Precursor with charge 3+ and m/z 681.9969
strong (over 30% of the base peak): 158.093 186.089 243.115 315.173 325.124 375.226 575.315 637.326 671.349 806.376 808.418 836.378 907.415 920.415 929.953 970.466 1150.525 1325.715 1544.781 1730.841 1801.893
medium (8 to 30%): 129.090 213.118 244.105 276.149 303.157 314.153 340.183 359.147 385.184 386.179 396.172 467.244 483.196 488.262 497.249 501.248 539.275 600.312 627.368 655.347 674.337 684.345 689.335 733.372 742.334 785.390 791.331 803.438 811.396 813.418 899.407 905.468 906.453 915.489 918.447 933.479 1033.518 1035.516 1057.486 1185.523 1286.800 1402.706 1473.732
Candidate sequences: {"NAGADAAAEAQRDEVAESLR": 0.99}
Modifications: none; Chemical formula: C81H134N28O34; Bonds covered: 11 of 19; Order taken from the database: N1-A2, A10-R12, E14-V15, A16-R20
Peak annotations:
ion	m/z
y_18++	929.953
y_16	1730.841
a_2	158.093
y_15++	808.418
y_14	1544.781
b_2	186.089
y_5	575.315
y_11++	637.326
y_17	1801.893
b_3	243.115
b_4	314.153
y_12	1402.706
y_13	1473.732
b_6-NH3	483.196
y_8	918.447
y_7	803.438

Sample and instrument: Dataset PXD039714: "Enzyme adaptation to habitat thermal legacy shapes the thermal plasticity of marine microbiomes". Sample conditions: organism: marine sediment microbial community; material: marine sediment proteome. Digestion: trypsin. What were the spectra measured on? TripleTOF 5600.